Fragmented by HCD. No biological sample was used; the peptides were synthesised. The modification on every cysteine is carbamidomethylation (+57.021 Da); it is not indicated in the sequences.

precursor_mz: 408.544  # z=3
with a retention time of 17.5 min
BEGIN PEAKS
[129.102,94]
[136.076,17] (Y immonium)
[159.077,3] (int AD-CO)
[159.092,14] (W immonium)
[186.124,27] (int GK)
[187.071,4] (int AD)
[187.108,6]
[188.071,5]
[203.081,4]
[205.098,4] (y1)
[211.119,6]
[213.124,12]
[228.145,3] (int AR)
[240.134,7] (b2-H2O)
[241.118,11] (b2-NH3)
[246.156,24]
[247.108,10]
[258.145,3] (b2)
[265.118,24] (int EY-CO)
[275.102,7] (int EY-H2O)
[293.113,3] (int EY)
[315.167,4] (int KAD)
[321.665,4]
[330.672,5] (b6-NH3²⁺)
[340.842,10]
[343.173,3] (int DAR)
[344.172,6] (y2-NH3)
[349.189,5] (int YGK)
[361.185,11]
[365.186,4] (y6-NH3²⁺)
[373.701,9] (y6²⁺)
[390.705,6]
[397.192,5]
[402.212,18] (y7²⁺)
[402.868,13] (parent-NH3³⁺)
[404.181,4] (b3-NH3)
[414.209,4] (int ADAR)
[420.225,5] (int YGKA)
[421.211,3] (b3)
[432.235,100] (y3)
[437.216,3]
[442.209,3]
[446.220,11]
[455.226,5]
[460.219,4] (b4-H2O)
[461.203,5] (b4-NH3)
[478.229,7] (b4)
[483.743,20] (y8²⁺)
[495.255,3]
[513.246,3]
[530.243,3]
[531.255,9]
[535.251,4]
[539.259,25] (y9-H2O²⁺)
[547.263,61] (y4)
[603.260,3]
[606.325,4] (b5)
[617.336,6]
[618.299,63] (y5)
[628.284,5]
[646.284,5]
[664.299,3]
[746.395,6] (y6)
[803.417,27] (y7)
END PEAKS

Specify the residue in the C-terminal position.
Tryptophan, symbol W.

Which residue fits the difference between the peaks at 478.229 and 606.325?
The residue matching the gap of 128.096 is lysine (K), residue mass 128.095.

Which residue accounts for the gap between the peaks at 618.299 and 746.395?
Spacing 128.096 -> lysine (K), residue mass 128.095.

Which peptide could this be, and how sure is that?
KEYGKADARW
Match probability: 99%

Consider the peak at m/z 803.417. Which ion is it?
The ion at m/z 803.417 is y7, corresponding to the last 7 residues (GKADARW), charge 1+.

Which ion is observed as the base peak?
m/z 432.235 is due to y3, that is, the last 3 residues (ARW), charge 1+.

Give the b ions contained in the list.
b2, b3, b4 and b5.

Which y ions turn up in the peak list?
y1, y3, y4, y5, y6, y7 and y8.